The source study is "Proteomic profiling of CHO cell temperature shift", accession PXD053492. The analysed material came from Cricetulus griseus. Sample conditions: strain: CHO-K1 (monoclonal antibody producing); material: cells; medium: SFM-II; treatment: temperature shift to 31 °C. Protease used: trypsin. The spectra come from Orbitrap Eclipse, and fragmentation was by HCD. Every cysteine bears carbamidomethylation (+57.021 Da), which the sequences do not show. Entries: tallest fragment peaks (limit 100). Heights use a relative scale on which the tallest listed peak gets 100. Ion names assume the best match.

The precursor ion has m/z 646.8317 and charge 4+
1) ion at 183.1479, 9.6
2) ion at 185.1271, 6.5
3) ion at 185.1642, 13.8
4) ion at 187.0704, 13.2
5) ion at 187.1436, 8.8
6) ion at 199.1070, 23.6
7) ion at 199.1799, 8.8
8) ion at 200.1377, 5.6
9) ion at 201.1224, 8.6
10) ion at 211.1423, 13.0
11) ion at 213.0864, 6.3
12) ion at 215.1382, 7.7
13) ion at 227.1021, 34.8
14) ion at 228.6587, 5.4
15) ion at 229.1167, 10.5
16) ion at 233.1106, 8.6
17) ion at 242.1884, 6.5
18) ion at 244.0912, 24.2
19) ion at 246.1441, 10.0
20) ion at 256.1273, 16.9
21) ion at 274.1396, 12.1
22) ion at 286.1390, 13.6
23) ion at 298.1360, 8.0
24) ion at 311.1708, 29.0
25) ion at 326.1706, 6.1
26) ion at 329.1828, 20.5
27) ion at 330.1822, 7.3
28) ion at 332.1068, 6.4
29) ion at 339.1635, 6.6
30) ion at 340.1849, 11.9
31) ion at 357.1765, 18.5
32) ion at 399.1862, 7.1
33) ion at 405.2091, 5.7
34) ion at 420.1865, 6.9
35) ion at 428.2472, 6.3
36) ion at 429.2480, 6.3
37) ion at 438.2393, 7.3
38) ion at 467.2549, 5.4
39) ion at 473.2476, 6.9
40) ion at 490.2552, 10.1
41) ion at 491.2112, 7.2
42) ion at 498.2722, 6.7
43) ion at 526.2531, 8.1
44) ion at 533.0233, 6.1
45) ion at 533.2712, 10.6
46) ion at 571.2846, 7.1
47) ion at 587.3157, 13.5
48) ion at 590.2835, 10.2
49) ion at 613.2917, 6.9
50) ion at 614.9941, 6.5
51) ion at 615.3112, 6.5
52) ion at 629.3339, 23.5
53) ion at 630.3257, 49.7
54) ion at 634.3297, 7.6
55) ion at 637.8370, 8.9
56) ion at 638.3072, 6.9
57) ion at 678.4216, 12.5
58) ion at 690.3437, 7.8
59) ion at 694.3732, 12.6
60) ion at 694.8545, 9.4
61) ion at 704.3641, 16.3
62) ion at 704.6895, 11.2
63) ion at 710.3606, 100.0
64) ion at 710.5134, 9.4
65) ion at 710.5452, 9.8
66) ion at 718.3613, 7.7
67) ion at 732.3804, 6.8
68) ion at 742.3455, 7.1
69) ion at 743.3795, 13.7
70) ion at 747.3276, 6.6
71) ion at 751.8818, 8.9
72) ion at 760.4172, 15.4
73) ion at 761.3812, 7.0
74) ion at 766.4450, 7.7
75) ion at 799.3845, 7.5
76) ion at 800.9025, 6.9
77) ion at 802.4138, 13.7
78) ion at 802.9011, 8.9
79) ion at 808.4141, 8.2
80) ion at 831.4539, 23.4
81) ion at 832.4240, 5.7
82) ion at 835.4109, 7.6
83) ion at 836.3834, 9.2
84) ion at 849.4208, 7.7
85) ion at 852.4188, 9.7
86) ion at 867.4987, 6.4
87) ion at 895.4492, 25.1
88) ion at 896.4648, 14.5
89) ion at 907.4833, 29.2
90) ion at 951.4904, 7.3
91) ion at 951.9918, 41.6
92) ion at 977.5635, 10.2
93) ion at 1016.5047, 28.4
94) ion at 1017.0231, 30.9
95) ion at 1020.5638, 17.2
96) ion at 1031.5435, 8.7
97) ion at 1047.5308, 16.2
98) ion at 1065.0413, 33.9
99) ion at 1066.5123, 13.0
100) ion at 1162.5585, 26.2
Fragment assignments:
694.3732	y13(2+)
751.8818	y14(2+) +D
802.4138	y15(2+) +T
895.4492	y16(2+) +W
951.9918	y17(2+) +I
1016.5047	y18(2+) +E
1065.0413	y19(2+) +P
710.3606	y19(3+)
743.3795	y20(3+) +V
187.0704	b2 +AD
244.0912	b3 +G
357.1765	b4 +I
339.1635	b4-H2O
438.2393	b5-H2O
329.1828	a4
286.1390	int. DGI
326.1706	int. VPE
340.1849	int. PEI
428.2472	int. DALK
Best hit: ADGIVPEIWTDGPKDTSVEDALKK
Confidence in the match: fairly confident
Competing matches: -
Mods: none | Elemental formula: C114H182N28O40 | Theoretical neutral mass: 2583.3068 Da | Explained intensity: 31% | Organism: Cricetulus griseus | Observed mass: 2583.298 Da
Another precursor seems to contribute: SSVLFLNSLDAK/2 at m/z 647.35, with b3 274.1396, y7 760.4172, y8 907.4833, y9 1020.5638